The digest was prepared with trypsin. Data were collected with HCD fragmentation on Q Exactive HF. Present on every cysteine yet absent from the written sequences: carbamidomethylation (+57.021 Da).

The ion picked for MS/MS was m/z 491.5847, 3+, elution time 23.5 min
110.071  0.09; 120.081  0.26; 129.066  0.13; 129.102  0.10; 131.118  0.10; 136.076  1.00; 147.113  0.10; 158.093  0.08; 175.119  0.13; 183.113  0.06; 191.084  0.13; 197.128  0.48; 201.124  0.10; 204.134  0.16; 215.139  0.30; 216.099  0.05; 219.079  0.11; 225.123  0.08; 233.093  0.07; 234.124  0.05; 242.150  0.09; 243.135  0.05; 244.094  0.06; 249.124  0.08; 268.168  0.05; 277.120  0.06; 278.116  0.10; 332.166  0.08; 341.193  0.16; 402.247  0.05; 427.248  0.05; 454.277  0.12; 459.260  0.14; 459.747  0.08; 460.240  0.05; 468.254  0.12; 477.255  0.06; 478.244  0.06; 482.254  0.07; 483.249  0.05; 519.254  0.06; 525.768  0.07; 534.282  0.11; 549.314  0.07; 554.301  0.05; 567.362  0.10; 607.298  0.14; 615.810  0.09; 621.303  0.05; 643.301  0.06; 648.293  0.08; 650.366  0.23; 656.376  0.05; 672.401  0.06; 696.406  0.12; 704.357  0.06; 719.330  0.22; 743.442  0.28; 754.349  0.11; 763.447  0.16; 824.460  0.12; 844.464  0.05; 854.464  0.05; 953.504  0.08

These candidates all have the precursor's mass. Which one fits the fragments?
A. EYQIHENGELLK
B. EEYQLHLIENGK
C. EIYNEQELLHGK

C, namely EIYNEQELLHGK.

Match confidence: very strong
Annotation: imm(Y) = 136.08, a2 = 215.14, y2 = 204.13, y3 = 341.19, y10-NH3(2+) = 607.30, y7 = 824.46, y8-H2O(2+) = 468.25, y6 = 696.41, y4 = 454.28, y9(2+) = 534.28, y1-H2O = 129.10, YN internal = 278.12, y5 = 567.36, y1 = 147.11, imm(H) = 110.07, y10(2+) = 615.81, b2-H2O = 225.12, y8 = 953.50, y9-NH3(2+) = 525.77, NE internal = 244.09, y8(2+) = 477.26, b2 = 243.14, NE-CO internal = 216.10